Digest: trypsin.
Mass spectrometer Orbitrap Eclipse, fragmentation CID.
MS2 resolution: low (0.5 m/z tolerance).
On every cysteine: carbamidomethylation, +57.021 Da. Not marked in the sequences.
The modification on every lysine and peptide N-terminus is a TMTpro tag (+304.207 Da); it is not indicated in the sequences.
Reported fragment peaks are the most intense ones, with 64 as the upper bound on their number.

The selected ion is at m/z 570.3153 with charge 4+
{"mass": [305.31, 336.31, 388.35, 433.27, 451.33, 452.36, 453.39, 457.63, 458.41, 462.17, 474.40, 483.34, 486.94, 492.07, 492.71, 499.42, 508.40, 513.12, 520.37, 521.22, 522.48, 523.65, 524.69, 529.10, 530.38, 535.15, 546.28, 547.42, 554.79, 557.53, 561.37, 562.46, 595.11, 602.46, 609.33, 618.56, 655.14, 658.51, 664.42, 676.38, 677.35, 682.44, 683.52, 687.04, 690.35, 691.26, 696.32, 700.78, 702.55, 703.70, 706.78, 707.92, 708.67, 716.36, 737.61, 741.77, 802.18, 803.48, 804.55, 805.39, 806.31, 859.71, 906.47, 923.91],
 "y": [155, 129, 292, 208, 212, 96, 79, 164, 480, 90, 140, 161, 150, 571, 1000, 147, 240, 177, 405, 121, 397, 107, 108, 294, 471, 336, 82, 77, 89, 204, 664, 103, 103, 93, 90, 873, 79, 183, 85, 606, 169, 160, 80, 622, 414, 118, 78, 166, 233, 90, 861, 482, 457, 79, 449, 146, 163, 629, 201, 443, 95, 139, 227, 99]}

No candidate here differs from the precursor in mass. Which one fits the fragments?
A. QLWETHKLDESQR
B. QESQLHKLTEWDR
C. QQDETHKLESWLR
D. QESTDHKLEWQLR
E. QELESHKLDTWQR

C fits best. In terms of matched b and y ions, the counts are 5 for A, 7 for B, 23 for C, 6 for D and 9 for E.

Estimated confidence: 99%
Marked peaks: 433.27 -> b1 | 458.41 -> y8 3+ | 474.40 -> y3 | 492.07 -> y9 3+ | 522.48 -> b6 2+ | 530.38 -> b8 3+ | 535.15 -> y10 3+ | 561.37 -> y4 or b2 | 618.56 -> y7 2+ | 676.38 -> b3 | 677.35 -> b3 isotope | 687.04 -> y8 2+ | 690.35 -> y5 | 691.26 -> y5 isotope | 737.61 -> y9 2+ | 802.18 -> y10 2+ | 803.48 -> y6 | 804.55 -> y6 isotope | 805.39 -> b4 | 806.31 -> b4 isotope | 859.71 -> y11 2+ or b9 2+ | 906.47 -> b5